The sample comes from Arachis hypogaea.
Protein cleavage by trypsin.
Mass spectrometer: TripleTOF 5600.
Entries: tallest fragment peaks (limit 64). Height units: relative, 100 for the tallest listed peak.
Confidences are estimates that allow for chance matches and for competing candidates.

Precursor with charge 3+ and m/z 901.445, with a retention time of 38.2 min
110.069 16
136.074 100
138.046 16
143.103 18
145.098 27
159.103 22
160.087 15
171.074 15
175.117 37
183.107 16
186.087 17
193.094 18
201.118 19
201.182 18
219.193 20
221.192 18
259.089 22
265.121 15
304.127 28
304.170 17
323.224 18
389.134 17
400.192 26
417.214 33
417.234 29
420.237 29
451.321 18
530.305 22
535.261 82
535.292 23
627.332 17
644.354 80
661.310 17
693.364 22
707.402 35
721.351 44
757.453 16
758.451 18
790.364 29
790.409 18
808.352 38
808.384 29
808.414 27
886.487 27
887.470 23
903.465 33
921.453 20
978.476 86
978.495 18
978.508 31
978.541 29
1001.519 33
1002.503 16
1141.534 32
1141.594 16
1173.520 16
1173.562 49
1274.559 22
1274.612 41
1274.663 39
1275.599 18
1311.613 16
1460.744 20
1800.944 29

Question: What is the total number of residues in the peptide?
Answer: Number of residues: 22.

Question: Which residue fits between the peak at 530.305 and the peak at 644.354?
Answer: It works out to 114.049, which fits asparagine (N) (residue mass 114.043).

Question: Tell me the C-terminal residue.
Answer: Arginine (R)

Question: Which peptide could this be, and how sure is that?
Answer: [iTRAQ8plex]-DDWSLGYTSVTGDDEINIGGQR
Probability correct: 0.90

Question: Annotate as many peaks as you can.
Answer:
175.117: y1
417.214: y4
530.305: y5
644.354: y6
886.487: y8
1001.519: y9
1173.562: y11
1274.612: y12
420.237: b1
535.261: b2
721.351: b3
808.384: b4
921.453: b5
978.476: b6
1141.534: b7
400.192: y4-NH3
627.332: y6-NH3
790.364: b4-H2O
903.465: b5-H2O
1311.613: b9-H2O
693.364: a3
186.087: int GQ
265.121: int YT
136.074: Y immonium